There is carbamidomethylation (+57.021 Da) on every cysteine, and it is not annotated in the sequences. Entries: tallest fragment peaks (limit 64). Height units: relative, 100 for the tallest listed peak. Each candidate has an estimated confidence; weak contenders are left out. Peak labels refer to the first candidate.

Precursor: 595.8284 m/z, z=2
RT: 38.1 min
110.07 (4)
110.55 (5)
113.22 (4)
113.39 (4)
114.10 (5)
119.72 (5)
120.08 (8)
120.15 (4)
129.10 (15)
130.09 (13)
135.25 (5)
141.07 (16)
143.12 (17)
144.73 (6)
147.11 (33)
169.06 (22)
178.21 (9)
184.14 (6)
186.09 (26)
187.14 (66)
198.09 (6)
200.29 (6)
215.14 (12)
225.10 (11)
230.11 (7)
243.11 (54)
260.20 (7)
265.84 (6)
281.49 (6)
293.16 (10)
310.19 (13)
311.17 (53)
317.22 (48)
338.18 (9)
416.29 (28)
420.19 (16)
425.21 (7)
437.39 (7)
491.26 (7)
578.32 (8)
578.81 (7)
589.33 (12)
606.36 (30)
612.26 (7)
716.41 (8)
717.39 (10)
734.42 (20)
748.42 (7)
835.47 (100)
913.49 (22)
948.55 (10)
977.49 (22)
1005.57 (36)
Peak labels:
147.11 → y1
260.20 → y2
317.22 → y3
416.29 → y4
606.36 → y5
734.42 → y6
835.47 → y7
948.55 → y8
1005.57 → y9
186.09 → b2
243.11 → b3
129.10 → y1-H2O
130.09 → y1-NH3
589.33 → y5-NH3
717.39 → y6-NH3
169.06 → b2-NH3
225.10 → b3-H2O
338.18 → b4-H2O
187.14 → int(LT-CO)
215.14 → int(LT)
230.11 → int(TQ)
420.19 → int(TQW(kyn))
Rank 1: ANGLTQW(kyn)VGIK, probable
Calculated mass: 1189.6455 Da | Cleavages seen: 9 of 10 | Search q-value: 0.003 | Observed mass: 1189.642 Da

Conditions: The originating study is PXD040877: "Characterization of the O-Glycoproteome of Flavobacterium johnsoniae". The analysed material came from Flavobacterium johnsoniae UW101. Conditions of this sample: strain: UW101; extract: SDS-PAGE gel bands, trypsin digest. Proteins were cut into peptides with trypsin. The mass spectrometer used for acquisition was Orbitrap Fusion Lumos.